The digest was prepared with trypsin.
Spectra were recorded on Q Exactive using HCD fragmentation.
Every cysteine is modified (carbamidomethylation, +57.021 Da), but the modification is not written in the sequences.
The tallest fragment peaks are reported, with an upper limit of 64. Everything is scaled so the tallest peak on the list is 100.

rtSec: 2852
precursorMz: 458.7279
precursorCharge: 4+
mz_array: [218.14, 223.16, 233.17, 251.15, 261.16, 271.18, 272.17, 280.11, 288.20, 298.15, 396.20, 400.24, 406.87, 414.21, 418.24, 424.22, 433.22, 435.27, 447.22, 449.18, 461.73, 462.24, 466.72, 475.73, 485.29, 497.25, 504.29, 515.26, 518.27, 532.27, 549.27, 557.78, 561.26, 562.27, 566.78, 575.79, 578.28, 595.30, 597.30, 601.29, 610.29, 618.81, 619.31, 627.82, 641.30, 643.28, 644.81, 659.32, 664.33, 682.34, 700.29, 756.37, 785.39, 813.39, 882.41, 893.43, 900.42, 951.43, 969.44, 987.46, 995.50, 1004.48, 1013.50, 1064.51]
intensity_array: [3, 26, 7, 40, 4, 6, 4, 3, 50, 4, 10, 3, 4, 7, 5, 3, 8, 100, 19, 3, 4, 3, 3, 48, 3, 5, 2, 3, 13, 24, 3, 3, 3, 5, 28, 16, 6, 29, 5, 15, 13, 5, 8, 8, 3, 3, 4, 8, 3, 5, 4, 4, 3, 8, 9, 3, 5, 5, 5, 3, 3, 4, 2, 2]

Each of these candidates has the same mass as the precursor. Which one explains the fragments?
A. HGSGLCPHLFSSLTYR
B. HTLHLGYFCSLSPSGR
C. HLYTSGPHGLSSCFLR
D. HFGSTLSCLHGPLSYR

Candidate C.

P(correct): 99%
Annotated peaks: 288.20: y2 | 435.27: y3 | 218.14: y3(2+) | 595.30: y4 | 298.15: y4(2+) | 251.15: b2 | 414.21: b3 | 515.26: b4 | 659.32: b6 | 756.37: b7 | 893.43: b8 | 447.22: b8(2+) | 475.73: b9(2+) | 532.27: b10(2+) | 575.79: b11(2+) | 619.31: b12(2+) | 271.18: y2-NH3 | 418.24: y3-NH3 | 578.28: y4-NH3 | 664.33: y5-H2O | 433.22: y7-NH3(2+) | 461.73: y8-NH3(2+) | 396.20: b3-H2O | 497.25: b4-H2O | 641.30: b6-H2O | 466.72: b9-H2O(2+) | 566.78: b11-H2O(2+) | 610.29: b12-H2O(2+) | 223.16: a2 | 233.17: int(FL-CO) | 261.16: int(FL)